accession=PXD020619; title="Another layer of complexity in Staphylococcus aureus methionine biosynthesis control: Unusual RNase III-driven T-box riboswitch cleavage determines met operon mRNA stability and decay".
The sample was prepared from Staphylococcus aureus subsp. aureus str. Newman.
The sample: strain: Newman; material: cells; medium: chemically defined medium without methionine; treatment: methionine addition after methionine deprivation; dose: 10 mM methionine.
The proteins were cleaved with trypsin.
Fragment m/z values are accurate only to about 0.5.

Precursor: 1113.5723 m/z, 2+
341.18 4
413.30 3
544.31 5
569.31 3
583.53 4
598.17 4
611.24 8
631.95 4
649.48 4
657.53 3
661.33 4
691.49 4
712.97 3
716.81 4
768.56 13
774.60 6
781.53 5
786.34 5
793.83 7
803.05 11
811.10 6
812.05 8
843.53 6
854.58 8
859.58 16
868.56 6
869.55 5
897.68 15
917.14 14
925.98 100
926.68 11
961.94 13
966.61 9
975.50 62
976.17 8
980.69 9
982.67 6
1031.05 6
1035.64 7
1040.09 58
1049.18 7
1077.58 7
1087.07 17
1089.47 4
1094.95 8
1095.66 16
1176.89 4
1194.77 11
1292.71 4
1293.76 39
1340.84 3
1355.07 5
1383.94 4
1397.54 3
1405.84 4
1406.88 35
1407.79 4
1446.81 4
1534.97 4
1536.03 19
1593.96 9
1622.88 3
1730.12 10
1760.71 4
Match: VGPQDK[+8.0142]PLHDVVIESIDVEE (prob. 99%)
Mods: a heavy SILAC label on K6; Molecular formula: C91[13C]6H156N22[15N]2O35; Calculated mass: 2225.1307 Da; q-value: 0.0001; Organism: Staphylococcus aureus; Measured neutral mass: 2225.130 Da; Order not fixed by the main ion series: V1-G2, P3-D5, P7-L8
Marked peaks: 925.98: b17++; 975.50: b18++; 1040.09: b19++; 1293.76: b12; 1406.88: b13; 1536.03: b14; 859.58: b16-H2O++; 1095.66: b10; 917.14: b17-H2O++; 768.56: b14++; 803.05: b15-H2O++; 1194.77: b11; 1730.12: y15; 1593.96: y14; 966.61: b18-H2O++; 980.69: b9; 812.05: b15++; 1035.64: y18++; 1077.58: b10-H2O; 868.56: b16++; 843.53: b8; 691.49: y6; 1176.89: b11-H2O; 1407.79: b13 isotope; 1622.88: b15